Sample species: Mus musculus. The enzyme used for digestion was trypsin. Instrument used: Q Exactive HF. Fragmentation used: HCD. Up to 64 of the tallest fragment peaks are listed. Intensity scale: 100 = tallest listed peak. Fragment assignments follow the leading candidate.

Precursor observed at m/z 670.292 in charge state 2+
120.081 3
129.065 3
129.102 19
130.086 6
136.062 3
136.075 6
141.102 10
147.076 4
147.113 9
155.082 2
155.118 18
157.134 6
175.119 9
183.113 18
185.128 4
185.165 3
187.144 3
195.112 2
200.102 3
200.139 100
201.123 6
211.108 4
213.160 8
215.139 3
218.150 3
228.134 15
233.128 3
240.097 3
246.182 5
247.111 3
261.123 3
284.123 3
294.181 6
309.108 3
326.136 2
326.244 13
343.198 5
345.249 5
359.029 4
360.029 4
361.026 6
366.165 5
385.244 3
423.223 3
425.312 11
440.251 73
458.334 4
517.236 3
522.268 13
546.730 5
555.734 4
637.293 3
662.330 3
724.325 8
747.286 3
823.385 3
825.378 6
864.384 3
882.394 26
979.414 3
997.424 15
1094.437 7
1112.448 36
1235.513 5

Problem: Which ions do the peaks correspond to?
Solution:
366.165 y3 +PYS
522.268 y4 +R
637.293 y5 +D
724.325 y6 +S
825.378 y7 +T
882.394 y8 +G
997.424 y9 +D
1112.448 y10 +D
228.134 b2 +NI
864.384 y8-H2O
979.414 y9-H2O
1094.437 y10-H2O
211.108 b2-NH3
326.136 b3-NH3
200.139 a2
233.128 int(PY-CO)
261.123 int(PY)
136.075 imm(Y)

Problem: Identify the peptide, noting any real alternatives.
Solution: {"NIDDGTSDRPYS": "99%"}

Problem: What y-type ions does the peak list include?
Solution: y3, y4, y5, y6, y7, y8, y9 and y10.

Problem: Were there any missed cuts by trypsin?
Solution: No, none.